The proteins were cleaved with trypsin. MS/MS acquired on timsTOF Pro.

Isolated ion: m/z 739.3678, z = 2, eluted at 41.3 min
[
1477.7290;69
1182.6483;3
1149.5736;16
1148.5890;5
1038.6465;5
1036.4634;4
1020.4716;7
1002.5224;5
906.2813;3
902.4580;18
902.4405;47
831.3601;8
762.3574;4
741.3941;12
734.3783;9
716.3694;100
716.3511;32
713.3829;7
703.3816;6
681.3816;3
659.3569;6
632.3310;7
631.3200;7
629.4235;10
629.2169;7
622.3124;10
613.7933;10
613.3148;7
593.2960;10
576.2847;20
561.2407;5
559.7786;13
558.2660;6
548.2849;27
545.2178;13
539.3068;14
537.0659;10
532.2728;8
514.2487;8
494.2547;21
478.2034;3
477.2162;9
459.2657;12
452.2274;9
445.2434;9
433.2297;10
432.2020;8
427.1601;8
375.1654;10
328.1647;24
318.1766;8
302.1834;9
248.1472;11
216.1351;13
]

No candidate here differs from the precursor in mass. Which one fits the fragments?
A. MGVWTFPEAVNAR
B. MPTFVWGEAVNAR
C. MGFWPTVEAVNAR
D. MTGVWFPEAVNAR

The answer is B. The number of matched b and y ions is 2 for A, 8 for B, 2 for C and 2 for D.

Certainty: 99%
Peak labels: y4 at 459.2657 | y6 at 659.3569 | y7 at 716.3694 | y8 at 902.4405 | y10 at 1148.5890 | b4 at 477.2162 | b5 at 576.2847 | b6 at 762.3574 | b5-H2O at 558.2660 | precursor at 1477.7290 | int(PTFV) at 445.2434 | int(PTFVW) at 631.3200